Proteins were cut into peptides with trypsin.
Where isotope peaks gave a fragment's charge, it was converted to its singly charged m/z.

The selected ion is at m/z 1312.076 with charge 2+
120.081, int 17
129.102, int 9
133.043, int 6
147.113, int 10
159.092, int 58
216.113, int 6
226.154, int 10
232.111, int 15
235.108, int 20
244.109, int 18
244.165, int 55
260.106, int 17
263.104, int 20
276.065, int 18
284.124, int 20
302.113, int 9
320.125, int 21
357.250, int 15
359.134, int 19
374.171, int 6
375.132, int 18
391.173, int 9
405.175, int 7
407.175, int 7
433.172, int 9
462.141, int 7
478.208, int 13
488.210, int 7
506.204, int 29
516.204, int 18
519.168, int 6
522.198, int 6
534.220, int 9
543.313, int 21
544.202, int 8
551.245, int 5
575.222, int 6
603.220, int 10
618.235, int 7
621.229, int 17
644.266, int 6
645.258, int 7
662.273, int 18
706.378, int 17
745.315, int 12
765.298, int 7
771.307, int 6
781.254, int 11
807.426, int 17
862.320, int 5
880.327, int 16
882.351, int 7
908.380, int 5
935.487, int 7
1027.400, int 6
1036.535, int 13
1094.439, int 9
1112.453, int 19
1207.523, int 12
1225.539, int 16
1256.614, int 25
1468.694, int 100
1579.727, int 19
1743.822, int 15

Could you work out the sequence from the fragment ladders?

The precursor, m/z 1312.076 with charge state 2+, has neutral mass 2622.137 Da.

Reading the y ions from the C-terminus, with water plus a proton (19.018) as the start:
y1 147.113: +128.095 = K
y2 244.165: +97.052 = P
y3 357.250: +113.085 = L/I
y(n) 543.313: +186.063 = a gap that fits W, or A + D, or E + G (order open)
y(n) 706.378: +163.065 = Y
y(n) 807.426: +101.048 = T
y(n) 935.487: +128.061 = Q
y(n) 1036.535: +101.048 = T
y(n) 1256.614: +220.079 = a gap that fits G + Y (order open)
y(n) 1468.694: +212.080 = a gap that fits D + P (order open)
y(n) 1743.822: +275.128 = a gap that fits F + Q, or K + M(+15.99) (order open)
What remains between the final y ion and the whole peptide (MH+)? 879.32 = residues not identified by this step

We read the b series from the N-terminus, starting from a proton (1.007):
b2 263.104: +262.097 = a gap that fits D + F, or M + M (order open)
b3 320.125: +57.021 = G
b4 506.204: +186.079 = W
b5 621.229: +115.025 = D
b6 781.254: +160.025 = C(+57.02)
b7 880.327: +99.073 = V
b8 1027.400: +147.073 = F

b 1027.400 plus y 1468.694 differs from the neutral mass plus two protons by 128.06 = Q

Putting the steps together: {262.097}GWDC[Carbamidomethyl]VFQ{212.080}{220.079}TQTY{186.063}LPK. This is not a full sequence. Read L as L or I.

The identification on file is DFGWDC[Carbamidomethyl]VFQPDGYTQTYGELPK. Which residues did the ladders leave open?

262.097: DF, 262.095 by calculation
212.080: PD, 212.080 by calculation
220.079: GY, 220.085 by calculation
186.063: GE, 186.064 by calculation
Its calculated mass is 2622.137 Da, and the precursor gives 2622.137.

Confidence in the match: 0.99
What each peak is: imm F (120.081), y1-H2O+ (129.102), imm C(cam) (133.043), y1+ (147.113), imm W (159.092), internal-GW-CO (216.113), y2-H2O+ (226.154), internal-C[Carbamidomethyl]V-CO (232.111), a2+ (235.108), internal-GW (244.109), y2+ (244.165), internal-C[Carbamidomethyl]V (260.106), b2+ (263.104), internal-DC[Carbamidomethyl] (276.065), b3-H2O+ (302.113), b3+ (320.125), y3+ (357.250), internal-GWD (359.134), internal-DC[Carbamidomethyl]V (375.132), internal-FGW (391.173), internal-C[Carbamidomethyl]VF (407.175), internal-PDGY (433.172), internal-WDC[Carbamidomethyl] (462.141), a4+ (478.208), b4+ (506.204), internal-GWDC[Carbamidomethyl] (519.168), internal-DC[Carbamidomethyl]VF (522.198), internal-PDGYT (534.220), y5+ (543.313), b5-H2O+ (603.220), b5+ (621.229), y6+ (706.378), b6+ (781.254), y7+ (807.426), b7-H2O+ (862.320), b7+ (880.327), y8+ (935.487), b8+ (1027.400), y9+ (1036.535), y11+ (1256.614), y13+ (1468.694), y14-NH3+ (1579.727), y15+ (1743.822)